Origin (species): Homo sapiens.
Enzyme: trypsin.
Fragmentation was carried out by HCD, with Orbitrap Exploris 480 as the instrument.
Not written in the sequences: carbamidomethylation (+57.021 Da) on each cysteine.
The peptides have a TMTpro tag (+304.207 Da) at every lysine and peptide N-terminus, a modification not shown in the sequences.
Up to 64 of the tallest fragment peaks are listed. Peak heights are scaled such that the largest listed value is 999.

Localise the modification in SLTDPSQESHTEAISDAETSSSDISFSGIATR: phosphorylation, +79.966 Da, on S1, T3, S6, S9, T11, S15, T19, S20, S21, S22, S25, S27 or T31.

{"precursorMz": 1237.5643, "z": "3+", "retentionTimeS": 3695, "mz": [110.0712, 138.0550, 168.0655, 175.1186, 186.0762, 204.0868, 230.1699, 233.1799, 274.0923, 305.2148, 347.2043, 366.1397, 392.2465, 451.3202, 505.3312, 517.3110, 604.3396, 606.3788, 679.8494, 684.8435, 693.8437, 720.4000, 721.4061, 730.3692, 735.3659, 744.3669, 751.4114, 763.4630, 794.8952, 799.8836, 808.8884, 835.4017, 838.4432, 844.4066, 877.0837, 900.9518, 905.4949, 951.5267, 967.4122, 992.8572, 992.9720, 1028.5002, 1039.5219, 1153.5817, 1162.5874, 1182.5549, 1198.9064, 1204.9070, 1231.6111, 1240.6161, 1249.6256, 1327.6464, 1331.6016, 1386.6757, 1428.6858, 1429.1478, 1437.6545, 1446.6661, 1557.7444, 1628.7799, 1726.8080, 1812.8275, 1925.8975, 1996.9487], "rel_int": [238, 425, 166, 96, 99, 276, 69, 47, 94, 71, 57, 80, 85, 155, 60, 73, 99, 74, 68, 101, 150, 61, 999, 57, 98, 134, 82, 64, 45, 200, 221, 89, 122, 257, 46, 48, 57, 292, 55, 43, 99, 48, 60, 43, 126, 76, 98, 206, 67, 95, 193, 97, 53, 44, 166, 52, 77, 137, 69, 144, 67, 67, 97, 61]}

b11^2 at 744.3669, b12^2 at 808.8884 and b13^2 at 844.4066: consistent with S15, not with T11. A modification at S15 accounts for y14 at 1428.6858, y15 at 1557.7444 and y16 at 1628.7799, whereas one at T19 does not. The site that agrees with y13 at 1327.6464, y14 at 1428.6858 and y16 at 1628.7799 is S15 and not S20. The site is S15, that is, SLTDPSQESHTEAIS[Phospho]DAETSSSDISFSGIATR.

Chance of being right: 0.99
Explained peaks:
mz,ion
175.1186,y1 +R
347.2043,y3 +AT
517.3110,y5 +GI
604.3396,y6 +S
751.4114,y7 +F
838.4432,y8 +S
951.5267,y9 +I
1153.5817,y11 +SD
1240.6161,y12 +S
1327.6464,y13 +S
1428.6858,y14 +T
1557.7444,y15 +E
1628.7799,y16 +A
392.2465,b1 +S
505.3312,b2 +L
606.3788,b3 +T
721.4061,b4 +D
905.4949,b6 +PS
1162.5874,b8 +QE
1249.6256,b9 +S
1386.6757,b10 +H
693.8437,b10^2
744.3669,b11^2 +T
808.8884,b12^2 +E
844.4066,b13^2 +A
900.9518,b14^2 +I
1812.8275,y18-98
1925.8975,y19-98
1996.9487,y20-98
1182.5549,y23-98^2
1446.6661,y28-98^2
1231.6111,b9-18
684.8435,b10-18^2
735.3659,b11-18^2
799.8836,b12-18^2
835.4017,b13-18^2
992.9720,b16-98^2
1028.5002,b17-98^2
1331.6016,b23-98^2
1204.9070,parent-98^3
110.0712,immonium H
305.2148,intact tag